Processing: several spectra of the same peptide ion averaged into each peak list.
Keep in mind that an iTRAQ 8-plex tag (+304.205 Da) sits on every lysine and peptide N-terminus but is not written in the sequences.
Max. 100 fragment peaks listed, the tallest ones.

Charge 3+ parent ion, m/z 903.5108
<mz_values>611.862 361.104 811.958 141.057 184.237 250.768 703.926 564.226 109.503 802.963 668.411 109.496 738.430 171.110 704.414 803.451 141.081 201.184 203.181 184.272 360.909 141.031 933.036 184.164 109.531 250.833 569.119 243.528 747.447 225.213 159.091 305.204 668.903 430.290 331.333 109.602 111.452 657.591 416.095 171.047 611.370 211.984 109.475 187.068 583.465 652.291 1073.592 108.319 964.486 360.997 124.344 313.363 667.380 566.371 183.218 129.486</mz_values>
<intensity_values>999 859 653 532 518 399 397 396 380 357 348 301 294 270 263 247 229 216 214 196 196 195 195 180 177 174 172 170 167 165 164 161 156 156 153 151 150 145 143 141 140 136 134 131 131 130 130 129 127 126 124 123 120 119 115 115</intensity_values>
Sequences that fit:
1. KQLEDIASQ[+0.9840]LELGEIQLAT | 85%
Mods: deamidation on Q9
Share of listed intensity explained: 29%
Cleavages seen: 6 of 18
Source protein: ATP synthase subunit delta, chloroplastic (ATPD, Q9SSS9)
Protein positions: 216-234
Organism: Arabidopsis thaliana
Annotated peaks: 611.86 -> b5 2+; 668.41 -> b6 2+; 668.90 -> b6 2+ isotope; 703.93 -> b7 2+; 738.43 -> b8-H2O 2+; 747.45 -> b8 2+; 802.96 -> b9-H2O 2+; 803.45 -> b9-NH3 2+; 811.96 -> b9 2+; 933.04 -> b11 2+; 1073.59 -> b14-H2O 2+

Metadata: Sample: Arabidopsis thaliana. Fragmentation type: HCD.